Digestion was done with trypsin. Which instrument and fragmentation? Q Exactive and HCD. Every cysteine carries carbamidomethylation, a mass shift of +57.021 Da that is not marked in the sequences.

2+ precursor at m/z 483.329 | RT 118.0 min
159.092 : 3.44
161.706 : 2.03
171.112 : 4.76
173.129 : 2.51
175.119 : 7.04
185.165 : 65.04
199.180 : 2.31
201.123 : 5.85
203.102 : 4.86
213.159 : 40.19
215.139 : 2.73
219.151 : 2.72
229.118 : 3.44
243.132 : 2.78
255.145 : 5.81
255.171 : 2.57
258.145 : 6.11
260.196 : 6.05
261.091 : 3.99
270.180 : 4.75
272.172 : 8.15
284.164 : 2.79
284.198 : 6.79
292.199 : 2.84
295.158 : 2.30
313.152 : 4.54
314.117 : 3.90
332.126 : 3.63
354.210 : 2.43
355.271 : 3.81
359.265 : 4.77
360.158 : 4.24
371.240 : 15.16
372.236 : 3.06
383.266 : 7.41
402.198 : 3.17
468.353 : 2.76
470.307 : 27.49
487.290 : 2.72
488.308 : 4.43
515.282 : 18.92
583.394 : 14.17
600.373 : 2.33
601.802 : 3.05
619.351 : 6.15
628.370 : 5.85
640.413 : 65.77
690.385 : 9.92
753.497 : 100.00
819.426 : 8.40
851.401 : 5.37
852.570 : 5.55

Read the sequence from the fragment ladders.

A neutral mass of 964.643 Da follows from the precursor at m/z 483.329 with charge 2+.

From a start of water plus a proton (19.018), the y ions read from the C-terminal end:
y1 175.119: +156.101 = R
y2 272.172: +97.053 = P
y3 371.240: +99.068 = V
y4 470.307: +99.067 = V
y5 583.394: +113.087 = L/I
y6 640.413: +57.019 = G
y7 753.497: +113.084 = L/I
y8 852.570: +99.073 = V
Gap from the last y ion to MH+: 113.08 = L/I

In the b series, reading runs from the N-terminus and begins at a proton (1.007):
b2 213.159: +212.152 = maybe L/I + V; order not shown
b4 383.266: +170.107 = maybe A + V, or G + L/I; order not shown

The peptide assignment is LVLGLVVPR, for which the calculated mass is 964.643 Da. Caveat: nothing in these steps tells L from I.

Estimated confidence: 0.99
Identified fragments: 171.112 [int(LG)], 175.119 [y1], 185.165 [a2], 213.159 [b2], 255.145 [y2-NH3], 270.180 [int(VLG)], 272.172 [y2], 284.198 [int(LGL)], 292.199 [y5^2], 354.210 [y3-NH3], 355.271 [a4], 371.240 [y3], 383.266 [b4], 470.307 [y4], 583.394 [y5], 640.413 [y6], 753.497 [y7], 852.570 [y8]